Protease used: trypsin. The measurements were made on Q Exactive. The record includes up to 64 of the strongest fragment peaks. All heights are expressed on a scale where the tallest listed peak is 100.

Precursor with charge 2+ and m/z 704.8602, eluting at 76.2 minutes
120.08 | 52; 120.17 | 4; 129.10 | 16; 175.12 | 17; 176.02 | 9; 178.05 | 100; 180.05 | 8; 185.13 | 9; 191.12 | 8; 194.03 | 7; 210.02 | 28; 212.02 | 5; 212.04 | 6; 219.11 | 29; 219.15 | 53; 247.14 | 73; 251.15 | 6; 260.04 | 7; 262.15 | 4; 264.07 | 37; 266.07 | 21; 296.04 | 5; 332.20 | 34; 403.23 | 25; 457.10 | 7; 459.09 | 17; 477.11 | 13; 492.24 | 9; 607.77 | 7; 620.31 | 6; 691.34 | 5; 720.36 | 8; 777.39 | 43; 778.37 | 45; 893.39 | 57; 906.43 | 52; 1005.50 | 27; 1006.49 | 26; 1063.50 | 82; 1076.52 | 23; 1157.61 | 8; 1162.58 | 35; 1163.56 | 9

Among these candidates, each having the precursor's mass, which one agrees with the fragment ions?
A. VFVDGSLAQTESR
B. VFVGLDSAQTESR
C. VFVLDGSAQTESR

Option B.

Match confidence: 99%
Matched peaks: Imm-F (120.08) | y1 (175.12) | a2 (219.15) | b2 (247.14) | y2 (262.15) | b4 (403.23) | y4 (492.24) | y5 (620.31) | y6 (691.34) | y7 (778.37) | y8 (893.39) | y9 (1006.49) | y10 (1063.50) | y11 (1162.58)